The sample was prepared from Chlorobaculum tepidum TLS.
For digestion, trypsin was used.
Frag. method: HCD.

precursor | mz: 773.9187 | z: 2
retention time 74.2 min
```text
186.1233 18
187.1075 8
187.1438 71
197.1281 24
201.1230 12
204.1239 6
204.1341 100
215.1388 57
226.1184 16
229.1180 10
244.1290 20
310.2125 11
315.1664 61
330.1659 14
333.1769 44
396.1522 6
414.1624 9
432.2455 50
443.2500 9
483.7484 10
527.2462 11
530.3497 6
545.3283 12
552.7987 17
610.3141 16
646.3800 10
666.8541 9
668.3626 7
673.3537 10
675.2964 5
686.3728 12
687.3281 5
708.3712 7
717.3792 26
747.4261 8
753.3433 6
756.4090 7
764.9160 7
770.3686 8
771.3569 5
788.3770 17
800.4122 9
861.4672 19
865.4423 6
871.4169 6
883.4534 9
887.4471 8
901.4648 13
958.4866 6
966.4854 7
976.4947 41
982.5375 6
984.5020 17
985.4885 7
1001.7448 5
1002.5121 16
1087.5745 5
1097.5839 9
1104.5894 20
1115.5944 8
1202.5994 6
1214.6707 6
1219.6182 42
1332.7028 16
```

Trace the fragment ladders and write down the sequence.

From precursor m/z 773.9187 and charge 2+, the neutral mass comes to 1545.823 Da.

The y ladder begins at 19.018 (water plus a proton) and is read from the C-terminus:
y2 204.1341: +185.1163 = a gap consistent with G + K
y3 333.1769: +129.0428 = E
y4 432.2455: +99.0686 = V
y5 545.3283: +113.0828 = L/I
y6 646.3800: +101.0517 = T
y7 747.4261: +101.0461 = T
y8 861.4672: +114.0411 = N
y9 976.4947: +115.0275 = D
y10 1104.5894: +128.0947 = K
y11 1219.6182: +115.0288 = D
y12 1332.7028: +113.0846 = L/I
Remainder from the last y ion to MH+: 214.13 = a gap consistent with L/I + T

b series from the N-terminal end, starting value H+ (1.007):
b2 215.1388: +214.1315 = a gap consistent with L/I + T
b4 443.2500: +228.1112 = a gap consistent with D + L/I, or E + V, or M + P
b6 686.3728: +243.1228 = a gap consistent with D + K, or R + S
b7 800.4122: +114.0394 = N
b8 901.4648: +101.0526 = T
b9 1002.5121: +101.0473 = T
b10 1115.5944: +113.0823 = L/I
b11 1214.6707: +99.0763 = V
(MH+ - H2O) less the final b ion: 314.15 = a gap consistent with Q + W

Combined: {214.1315}LDKDNTTLVE{185.1163}. These steps give only the mass of each gap. Each L may be isoleucine.

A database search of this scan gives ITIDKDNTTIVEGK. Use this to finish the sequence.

Gap 214.1315 -> IT (214.132)
Gap 185.1163 -> GK (185.116)
Its calculated mass is 1545.825 Da, and the precursor gives 1545.823.

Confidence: 99%
Annotated peaks: 186.1233 y2-H2O, 187.1075 y2-NH3, 187.1438 a2, 197.1281 b2-H2O, 201.1230 ID-CO internal, 204.1341 y2, 215.1388 b2, 229.1180 ID internal, 244.1290 DK internal, 310.2125 b3-H2O, 315.1664 y3-H2O, 330.1659 TID internal, 333.1769 y3, 432.2455 y4, 443.2500 b4, 545.3283 y5, 552.7987 y10++, 610.3141 y11++, 646.3800 y6, 666.8541 y12++, 668.3626 b6-H2O, 686.3728 b6, 708.3712 y13-H2O++, 717.3792 y13++, 747.4261 y7, 764.9160 p-H2O++, 800.4122 b7, 861.4672 y8, 883.4534 b8-H2O, 901.4648 b8, 958.4866 y9-H2O, 976.4947 y9, 984.5020 b9-H2O, 985.4885 b9-NH3, 1002.5121 b9, 1097.5839 b10-H2O, 1104.5894 y10, 1115.5944 b10, 1202.5994 y11-NH3, 1214.6707 b11, 1219.6182 y11, 1332.7028 y12